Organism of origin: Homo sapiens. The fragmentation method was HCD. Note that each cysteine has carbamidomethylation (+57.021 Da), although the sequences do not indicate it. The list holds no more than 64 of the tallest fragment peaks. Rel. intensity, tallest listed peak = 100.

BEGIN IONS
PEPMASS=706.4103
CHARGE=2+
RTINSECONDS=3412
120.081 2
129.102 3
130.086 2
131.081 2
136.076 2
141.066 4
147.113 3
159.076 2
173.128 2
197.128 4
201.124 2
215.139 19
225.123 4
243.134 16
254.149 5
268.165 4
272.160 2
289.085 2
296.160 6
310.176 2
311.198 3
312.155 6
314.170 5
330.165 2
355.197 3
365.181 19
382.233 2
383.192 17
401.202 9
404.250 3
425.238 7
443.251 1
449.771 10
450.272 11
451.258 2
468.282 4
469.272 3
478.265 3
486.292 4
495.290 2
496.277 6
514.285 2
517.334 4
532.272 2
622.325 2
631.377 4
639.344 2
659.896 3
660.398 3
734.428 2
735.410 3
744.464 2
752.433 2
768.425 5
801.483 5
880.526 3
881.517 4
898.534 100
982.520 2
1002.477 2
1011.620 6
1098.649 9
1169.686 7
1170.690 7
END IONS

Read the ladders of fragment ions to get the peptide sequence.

Taking the precursor at m/z 706.4103 with its charge of 2+, we get a neutral mass of 1410.806 Da.

The y ladder begins at 19.018 (water plus a proton) and is read from the C-terminus:
y1 147.113: +128.095 = K
y? 404.250: +257.137 = a gap that fits E + K, or R + T (order open)
y? 517.334: +113.084 = L/I
y? 631.377: +114.043 = N
y? 744.464: +113.087 = L/I
y? 801.483: +57.019 = G
y? 898.534: +97.051 = P
y? 1011.620: +113.086 = L/I
y? 1098.649: +87.029 = S
y? 1169.686: +71.037 = A
Step from the last y ion to MH+: 242.13 = a gap that fits E + L/I, or K + N (order open)

The b-ion series, read from the N-terminus, with a start of 1.007 (one proton):
b2 243.134: +242.127 = a gap that fits E + L/I, or K + N (order open)
b3 314.170: +71.036 = A
b4 401.202: +87.032 = S
b5 514.285: +113.083 = L/I

What the steps support is <gap 242.127>ASLPGLNL<gap 257.137>K; they leave the rest open. L is written for L/I.

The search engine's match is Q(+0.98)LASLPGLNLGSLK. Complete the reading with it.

Q(+0.98)L accounts for the 242.127 gap (calc. 242.127).
GSL accounts for the 257.137 gap (calc. 257.138).
Peptide mass: 1410.808 Da (calculated).

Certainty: high
Peaks accounted for: 898.53 y9, 215.14 a2, 383.19 b4-H2O, 243.13 b2, 450.27 y9++ 13C, 449.77 y9++, 1098.65 y11, 401.20 b4, 1170.69 y12 13C, 1169.69 y12, 496.28 b5-H2O, 296.16 b3-H2O, 1011.62 y10, 801.48 y8, 254.15 internal-LAS-H2O, 314.17 b3, 631.38 y6, 225.12 b2-H2O, 268.17 internal-LPG, 141.07 internal-AS-H2O, 517.33 y5, 486.29 a5, 404.25 y4, 880.53 y9-H2O, 147.11 y1, 355.20 internal-SLPG, 129.10 y1-H2O, 495.29 internal-PGLNL, 514.29 b5, 159.08 internal-AS, 131.08 internal-AS-CO, 201.12 internal-SL, 744.46 y7, 272.16 internal-LAS, 173.13 internal-SL-CO, 130.09 y1-NH3